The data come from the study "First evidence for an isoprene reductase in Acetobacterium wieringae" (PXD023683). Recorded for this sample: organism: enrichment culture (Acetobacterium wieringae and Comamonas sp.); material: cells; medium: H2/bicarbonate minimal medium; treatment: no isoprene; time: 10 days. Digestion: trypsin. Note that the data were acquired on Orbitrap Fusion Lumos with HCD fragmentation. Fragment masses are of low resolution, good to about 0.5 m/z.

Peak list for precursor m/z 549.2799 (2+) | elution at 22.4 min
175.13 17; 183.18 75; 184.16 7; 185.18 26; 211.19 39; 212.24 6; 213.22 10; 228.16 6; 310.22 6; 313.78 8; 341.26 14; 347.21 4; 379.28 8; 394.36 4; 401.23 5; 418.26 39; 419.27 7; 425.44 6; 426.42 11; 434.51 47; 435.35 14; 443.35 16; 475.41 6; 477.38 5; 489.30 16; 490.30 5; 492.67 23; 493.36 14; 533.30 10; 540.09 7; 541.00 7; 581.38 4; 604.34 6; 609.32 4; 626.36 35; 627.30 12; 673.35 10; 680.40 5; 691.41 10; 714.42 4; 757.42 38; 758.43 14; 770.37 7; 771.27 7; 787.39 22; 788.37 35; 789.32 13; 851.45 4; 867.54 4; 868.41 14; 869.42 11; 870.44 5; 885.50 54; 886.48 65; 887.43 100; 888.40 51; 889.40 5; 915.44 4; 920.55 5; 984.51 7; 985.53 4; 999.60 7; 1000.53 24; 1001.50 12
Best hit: IVQMHANER (prob. 0.99)
Mass error: +0.4 ppm; Bond coverage: 7 of 8; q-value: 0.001; Measured neutral mass: 1096.545 Da
Peak annotations: 175.13 (y1); 185.18 (a2); 213.22 (b2); 313.78 (y5^2+); 341.26 (b3); 379.28 (y6^2+); 401.23 (y3-NH3); 418.26 (y3); 419.27 (y3 13C); 443.35 (y7^2+); 489.30 (y4); 490.30 (y4 13C); 581.38 (a5); 626.36 (y5); 627.30 (y5 13C); 680.40 (b6); 757.42 (y6); 758.43 (y6 13C); 867.54 (y7-H2O); 868.41 (y7-NH3); 885.50 (y7); 984.51 (y8); 985.53 (y8 13C)